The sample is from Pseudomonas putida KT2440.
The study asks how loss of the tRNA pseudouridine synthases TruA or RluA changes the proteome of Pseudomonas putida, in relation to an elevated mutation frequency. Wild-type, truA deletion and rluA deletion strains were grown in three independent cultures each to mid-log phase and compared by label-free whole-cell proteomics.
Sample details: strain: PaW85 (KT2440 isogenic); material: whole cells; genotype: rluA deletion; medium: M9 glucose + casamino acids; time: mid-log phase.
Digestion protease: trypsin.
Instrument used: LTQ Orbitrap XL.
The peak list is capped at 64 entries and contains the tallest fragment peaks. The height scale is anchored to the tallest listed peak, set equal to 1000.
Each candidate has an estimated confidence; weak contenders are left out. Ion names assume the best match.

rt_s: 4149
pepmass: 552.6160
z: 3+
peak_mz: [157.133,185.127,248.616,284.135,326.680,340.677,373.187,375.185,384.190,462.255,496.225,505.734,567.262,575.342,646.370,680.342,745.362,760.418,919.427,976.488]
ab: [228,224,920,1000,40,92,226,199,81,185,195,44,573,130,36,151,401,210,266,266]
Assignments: y4 = 462.255 | y5 = 575.342 | y6 = 646.370 | y7 = 760.418 | y9 = 976.488 | b4 = 496.225 | b4²⁺ = 248.616 | b5 = 567.262 | b5²⁺ = 284.135 | b6 = 680.342 | b6²⁺ = 340.677 | b7²⁺ = 384.190 | b9²⁺ = 505.734 | b7-H2O²⁺ = 375.185 | int AL-CO = 157.133 | int AL = 185.127
Candidate sequences:
1. RSHDALSENALSVEK	99%
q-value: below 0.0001
Source protein: Large ribosomal subunit protein bL32 (rpmF, Q88LL9)
Residues: 17-31
Species: Pseudomonas putida
Observed mass: 1654.826 Da
Order not fixed by the main ion series: R1-D4, S12-K15